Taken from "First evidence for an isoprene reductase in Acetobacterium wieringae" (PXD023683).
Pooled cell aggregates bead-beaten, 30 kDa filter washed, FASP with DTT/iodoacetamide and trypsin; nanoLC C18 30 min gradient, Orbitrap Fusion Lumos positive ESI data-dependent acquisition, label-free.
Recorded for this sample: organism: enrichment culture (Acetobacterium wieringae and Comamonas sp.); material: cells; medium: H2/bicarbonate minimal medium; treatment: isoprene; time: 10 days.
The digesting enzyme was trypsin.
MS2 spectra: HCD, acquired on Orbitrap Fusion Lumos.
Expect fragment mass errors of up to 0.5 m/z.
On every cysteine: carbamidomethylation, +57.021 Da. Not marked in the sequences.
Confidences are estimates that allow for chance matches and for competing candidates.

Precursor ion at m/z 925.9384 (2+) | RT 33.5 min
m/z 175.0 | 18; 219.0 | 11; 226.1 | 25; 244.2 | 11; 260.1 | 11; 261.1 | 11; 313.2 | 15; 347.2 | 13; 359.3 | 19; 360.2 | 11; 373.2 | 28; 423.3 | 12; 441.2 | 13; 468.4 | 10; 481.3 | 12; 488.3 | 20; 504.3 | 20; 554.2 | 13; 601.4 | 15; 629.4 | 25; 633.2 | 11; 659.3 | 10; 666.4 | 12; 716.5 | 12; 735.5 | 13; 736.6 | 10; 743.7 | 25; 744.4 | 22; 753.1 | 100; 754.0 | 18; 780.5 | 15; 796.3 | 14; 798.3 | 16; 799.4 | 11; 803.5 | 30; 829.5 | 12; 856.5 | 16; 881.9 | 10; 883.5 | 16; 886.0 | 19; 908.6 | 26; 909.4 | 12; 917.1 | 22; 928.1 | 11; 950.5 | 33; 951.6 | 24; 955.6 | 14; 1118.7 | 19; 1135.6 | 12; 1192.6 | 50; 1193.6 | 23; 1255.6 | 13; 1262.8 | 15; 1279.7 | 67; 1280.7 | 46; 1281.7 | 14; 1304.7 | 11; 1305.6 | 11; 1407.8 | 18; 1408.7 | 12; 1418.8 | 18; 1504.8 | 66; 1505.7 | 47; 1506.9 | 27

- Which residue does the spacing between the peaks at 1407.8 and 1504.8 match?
  Gap 97.0: proline (P), residue mass 97.1.

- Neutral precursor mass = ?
  1849.862 Da, calculated as (m/z − 1.00728) × 2.

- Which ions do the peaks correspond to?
  * 175.0 = y1 +R
* 359.3 = y3 +IA
* 488.3 = y4 +E
* 601.4 = y5 +L
* 803.5 = y7 +SD
* 950.5 = y8 +F
* 1135.6 = y10 +GQ
* 1192.6 = y11 +G
* 1279.7 = y12 +S
* 1407.8 = y13 +Q
* 1504.8 = y14 +P
* 753.1 = y14^2+
* 260.1 = b3 +GAM
* 347.2 = b4 +S
* 659.3 = b7 +PQS
* 554.2 = b6-18
* 716.5 = y6 or b8
* 917.1 = p-18^2+
* 951.6 = y8 isotope
* 1193.6 = y11 isotope
* 1280.7 = y12 isotope
* 1408.7 = y13 isotope
* 1505.7 = y14 isotope

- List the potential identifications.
    GAMSPQSGGQFSDLEIAR (prob. 99%)